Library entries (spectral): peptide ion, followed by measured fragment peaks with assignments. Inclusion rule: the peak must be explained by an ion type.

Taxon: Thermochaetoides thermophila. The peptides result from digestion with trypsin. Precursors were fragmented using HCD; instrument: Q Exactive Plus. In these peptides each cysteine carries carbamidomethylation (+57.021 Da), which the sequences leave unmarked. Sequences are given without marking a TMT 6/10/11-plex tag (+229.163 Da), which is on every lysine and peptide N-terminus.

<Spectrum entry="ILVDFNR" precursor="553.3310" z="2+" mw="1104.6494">
<peak_mz>112.087 120.080 158.092 175.119 230.170 272.135 315.258 343.253 419.204 428.342 436.229 456.337 544.323 544.819 551.254 555.405 650.323 670.433 763.410 789.505 817.500</peak_mz>
<intensity>5 31 6 34 98 8 40 83 7 10 74 64 4 10 5 18 8 100 30 4 15</intensity>
<ann>"Imm-R-NH3" "Imm-F" "y1-NH3" "y1" "whole tag" "y2-NH3" "a1" "b1" "y3-NH3" "a2" "y3" "b2" "p-H2O^2" "p-NH3^2" "y4" "b3" "y5" "b4" "y6" "a5" "b5"</ann>
</Spectrum>
Certainty: almost certain

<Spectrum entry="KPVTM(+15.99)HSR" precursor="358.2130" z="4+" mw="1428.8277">
<peak_mz>110.071 112.087 158.092 169.133 175.118 191.103 197.128 200.108 225.098 230.169 245.124 262.150 294.217 342.214 342.465 342.743 381.198 382.181 392.277 399.208 433.796 442.801 482.246 583.294 587.428 682.362</peak_mz>
<intensity>58 5 7 9 29 4 3 20 4 37 6 49 100 10 6 11 6 4 45 38 18 25 24 16 7 4</intensity>
<ann>"Imm-H" "Imm-R-NH3" "y1-NH3" "internal PV-CO" "y1" "y3-H2O^2" "internal PV" "y3^2" "internal HS" "whole tag" "y2-NH3" "y2" "b1^2" "p-CH4SO^4" "p-CH4SO^4 M+1" "b2^2" "y3-H2O" "y3-NH3" "b3^2" "y3" "b4-H2O^2" "b4^2" "y4-CH4SO" "y5-CH4SO" "b1" "y6-CH4SO"</ann>
</Spectrum>
Certainty: almost certain

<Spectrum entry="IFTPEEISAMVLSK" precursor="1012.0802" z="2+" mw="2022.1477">
<peak_mz>227.102 230.170 315.258 343.253 356.144 376.274 462.329 463.306 469.228 490.321 563.375 573.359 576.391 591.369 627.298 675.459 806.500 817.465 877.537 918.514 946.505 964.568 1003.076 1003.577 1059.589 1077.651 1128.611 1146.624 1199.646 1206.696 1217.663 1335.732 1348.697 1414.766 1432.790 1447.769 1533.837 1560.849 1680.902</peak_mz>
<intensity>4 100 45 78 12 39 10 42 6 68 19 8 38 98 5 24 21 15 18 7 39 42 16 22 15 19 5 12 4 12 13 5 15 4 68 14 13 6 9</intensity>
<ann>"internal PE" "whole tag" "a1" "b1" "internal PEE" "y1" "a2" "y2" "internal PEEI" "b2" "a3" "b3-H2O" "y3" "b3" "internal PEEISA" "y4" "y5" "b5" "y6" "a6" "b6" "y7" "p-H2O^2" "p-H2O^2 M+1" "b7" "y8" "b8-H2O" "b8" "b9-H2O" "y9" "b9" "y10" "b10" "y11-H2O" "y11" "b11" "y12" "b12" "y13"</ann>
</Spectrum>
Certainty: almost certain